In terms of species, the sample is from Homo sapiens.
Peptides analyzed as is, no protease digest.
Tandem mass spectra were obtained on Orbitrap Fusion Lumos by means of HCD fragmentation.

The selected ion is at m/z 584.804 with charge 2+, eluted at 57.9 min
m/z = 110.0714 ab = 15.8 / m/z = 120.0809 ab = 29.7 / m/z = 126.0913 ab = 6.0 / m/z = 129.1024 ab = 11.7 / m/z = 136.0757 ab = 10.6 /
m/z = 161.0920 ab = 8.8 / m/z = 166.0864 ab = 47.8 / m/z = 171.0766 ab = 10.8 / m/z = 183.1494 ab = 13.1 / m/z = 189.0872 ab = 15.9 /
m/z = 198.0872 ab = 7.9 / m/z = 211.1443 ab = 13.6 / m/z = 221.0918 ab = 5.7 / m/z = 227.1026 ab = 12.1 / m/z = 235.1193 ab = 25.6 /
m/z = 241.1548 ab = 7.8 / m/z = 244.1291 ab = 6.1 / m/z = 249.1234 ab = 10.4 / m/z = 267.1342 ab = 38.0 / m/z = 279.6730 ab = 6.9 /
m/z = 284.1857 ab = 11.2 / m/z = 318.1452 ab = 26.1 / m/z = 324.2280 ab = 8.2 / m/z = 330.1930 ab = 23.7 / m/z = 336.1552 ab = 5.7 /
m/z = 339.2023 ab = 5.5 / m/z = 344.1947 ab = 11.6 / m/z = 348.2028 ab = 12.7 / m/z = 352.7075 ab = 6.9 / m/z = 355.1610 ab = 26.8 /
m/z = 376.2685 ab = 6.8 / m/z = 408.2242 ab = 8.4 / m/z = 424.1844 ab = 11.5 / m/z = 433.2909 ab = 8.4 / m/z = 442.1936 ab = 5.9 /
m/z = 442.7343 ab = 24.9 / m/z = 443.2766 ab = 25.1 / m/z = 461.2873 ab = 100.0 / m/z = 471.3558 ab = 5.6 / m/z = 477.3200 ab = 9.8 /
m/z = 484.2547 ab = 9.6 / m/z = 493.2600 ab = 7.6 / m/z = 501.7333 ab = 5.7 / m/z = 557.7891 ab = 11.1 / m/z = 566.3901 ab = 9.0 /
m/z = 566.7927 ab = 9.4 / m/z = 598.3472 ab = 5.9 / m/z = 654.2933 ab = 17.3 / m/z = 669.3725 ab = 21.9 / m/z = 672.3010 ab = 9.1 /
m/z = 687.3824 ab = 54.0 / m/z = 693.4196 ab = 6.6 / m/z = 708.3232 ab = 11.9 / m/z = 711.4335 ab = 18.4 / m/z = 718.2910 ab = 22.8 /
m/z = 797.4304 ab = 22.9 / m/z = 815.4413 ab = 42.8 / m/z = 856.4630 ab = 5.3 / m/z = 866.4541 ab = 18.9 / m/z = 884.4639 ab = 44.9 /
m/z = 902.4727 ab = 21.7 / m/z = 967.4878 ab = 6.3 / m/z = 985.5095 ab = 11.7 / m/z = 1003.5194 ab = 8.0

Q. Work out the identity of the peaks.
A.
y1: 166.09
y2: 267.13
y6: 708.32
b2: 235.12
b3: 348.20
b4: 461.29
b5^2+: 279.67
b6: 687.38
b6^2+: 344.19
b7: 815.44
b7^2+: 408.22
b8: 902.47
b9: 1003.52
y2-H2O: 249.12
y3-H2O: 336.16
b3-H2O: 330.19
b4-H2O: 443.28
b6-H2O: 669.37
b7-H2O: 797.43
b8-H2O: 884.46
b8-H2O^2+: 442.73
b9-H2O: 985.51
b9-H2O^2+: 493.26
a4: 433.29
int. ST-CO: 161.09
int. ST-H2O: 171.08
int. PI-CO: 183.15
int. ST: 189.09
int. PI: 211.14
int. PE: 227.10
int. PII: 324.23
int. PEQ: 355.16
int. PEQS: 442.19
imm H: 110.07
imm F: 120.08

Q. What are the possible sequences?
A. HPIIPEQSTF
Estimated confidence: 99%

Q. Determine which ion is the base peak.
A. Peak at m/z 461.2873, assigned b4: the first 4 residues (HPII), charge 1+.

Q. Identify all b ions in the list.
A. b2, b3, b4, b5, b6, b7, b8 and b9.